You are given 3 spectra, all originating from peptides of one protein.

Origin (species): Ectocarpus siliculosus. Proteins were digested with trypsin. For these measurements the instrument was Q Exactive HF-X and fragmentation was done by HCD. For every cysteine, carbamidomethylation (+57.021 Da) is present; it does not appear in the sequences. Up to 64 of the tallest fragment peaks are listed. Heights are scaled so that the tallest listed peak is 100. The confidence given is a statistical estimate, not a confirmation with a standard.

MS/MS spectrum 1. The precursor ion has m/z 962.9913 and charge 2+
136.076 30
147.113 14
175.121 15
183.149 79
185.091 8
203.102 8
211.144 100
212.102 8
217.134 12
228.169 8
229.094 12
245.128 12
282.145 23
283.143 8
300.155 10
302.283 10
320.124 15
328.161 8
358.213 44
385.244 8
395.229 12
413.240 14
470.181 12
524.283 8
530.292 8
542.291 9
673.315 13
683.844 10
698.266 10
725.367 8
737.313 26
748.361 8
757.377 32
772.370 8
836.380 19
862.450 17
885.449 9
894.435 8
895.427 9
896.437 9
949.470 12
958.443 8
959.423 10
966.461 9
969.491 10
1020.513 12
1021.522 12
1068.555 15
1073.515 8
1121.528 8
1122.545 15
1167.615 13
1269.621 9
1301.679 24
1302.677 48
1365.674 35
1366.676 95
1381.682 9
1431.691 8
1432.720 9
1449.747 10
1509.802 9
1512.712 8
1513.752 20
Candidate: TTPIFPFTAIVGQEEM[+15.9949]K, very strong
Peak labels: [(147.113, "y1+"), (185.091, "b2-H2O+"), (203.102, "b2+"), (282.145, "b3-H2O+"), (300.155, "b3+"), (385.244, "a4+"), (395.229, "b4-H2O+"), (413.240, "b4+"), (542.291, "b5-H2O+"), (673.315, "y6-CH4SO+"), (737.313, "y6+"), (748.361, "y13-NH3++"), (836.380, "y7+"), (949.470, "y8+"), (1020.513, "y9+"), (1021.522, "y9+ M+1"), (1301.679, "y12-CH4SO+"), (1365.674, "y12+")]

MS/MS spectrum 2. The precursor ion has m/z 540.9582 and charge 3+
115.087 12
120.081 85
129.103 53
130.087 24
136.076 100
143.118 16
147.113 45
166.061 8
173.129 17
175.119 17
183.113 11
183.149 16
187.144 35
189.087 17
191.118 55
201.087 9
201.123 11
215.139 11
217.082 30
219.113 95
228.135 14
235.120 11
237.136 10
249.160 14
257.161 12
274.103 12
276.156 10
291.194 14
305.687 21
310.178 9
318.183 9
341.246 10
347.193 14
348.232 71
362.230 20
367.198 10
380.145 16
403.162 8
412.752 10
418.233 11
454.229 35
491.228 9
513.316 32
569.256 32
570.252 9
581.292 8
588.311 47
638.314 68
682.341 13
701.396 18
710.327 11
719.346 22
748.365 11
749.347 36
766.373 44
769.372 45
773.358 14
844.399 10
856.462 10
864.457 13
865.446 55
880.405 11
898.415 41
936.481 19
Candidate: LRKDPLESIDSGYK, very strong
Peak labels: [(129.103, "y1-H2O+"), (130.087, "y1-NH3+"), (136.076, "imm. Y"), (147.113, "y1+"), (257.161, "b4++"), (305.687, "b5++"), (310.178, "y2+"), (362.230, "b6++"), (367.198, "y3+"), (418.233, "b7-NH3++"), (454.229, "y4+"), (513.316, "b4+"), (569.256, "y5+"), (682.341, "y6+"), (769.372, "y7+"), (880.405, "y8-H2O+"), (898.415, "y8+")]

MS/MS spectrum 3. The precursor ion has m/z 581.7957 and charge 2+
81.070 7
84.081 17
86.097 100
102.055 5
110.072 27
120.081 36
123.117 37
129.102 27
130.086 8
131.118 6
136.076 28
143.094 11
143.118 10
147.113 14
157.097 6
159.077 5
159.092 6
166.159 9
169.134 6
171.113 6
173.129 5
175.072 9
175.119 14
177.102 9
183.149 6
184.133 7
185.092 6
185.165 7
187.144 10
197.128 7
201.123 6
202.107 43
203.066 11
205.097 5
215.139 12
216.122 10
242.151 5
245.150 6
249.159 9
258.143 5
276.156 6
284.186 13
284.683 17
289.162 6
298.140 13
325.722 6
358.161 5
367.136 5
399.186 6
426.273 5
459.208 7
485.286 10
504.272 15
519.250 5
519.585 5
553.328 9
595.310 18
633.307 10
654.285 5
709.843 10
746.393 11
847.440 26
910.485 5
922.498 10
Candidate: DSITIEDIEK, very strong
Peak labels: [(84.081, "imm. K-NH3"), (86.097, "imm. L/I"), (102.055, "imm. E"), (129.102, "y1-H2O+"), (130.086, "y1-NH3+"), (147.113, "y1+"), (175.072, "a2+"), (203.066, "b2+"), (258.143, "y2-H2O+"), (276.156, "y2+"), (298.140, "b3-H2O+"), (358.161, "int IED"), (399.186, "b4-H2O+"), (459.208, "int TIED"), (504.272, "y4+"), (633.307, "y5+"), (746.393, "y6+"), (847.440, "y7+")]

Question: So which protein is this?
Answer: Mg-protoporphyrin IX chelatase (chlI, D1J7A0).

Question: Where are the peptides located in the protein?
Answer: TTPIFPFTAIVGQEEMK (10-26), DSITIEDIEK (296-305), LRKDPLESIDSGYK (315-328).

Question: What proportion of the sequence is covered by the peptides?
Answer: They account for 41 of the protein's 340 residues (12%).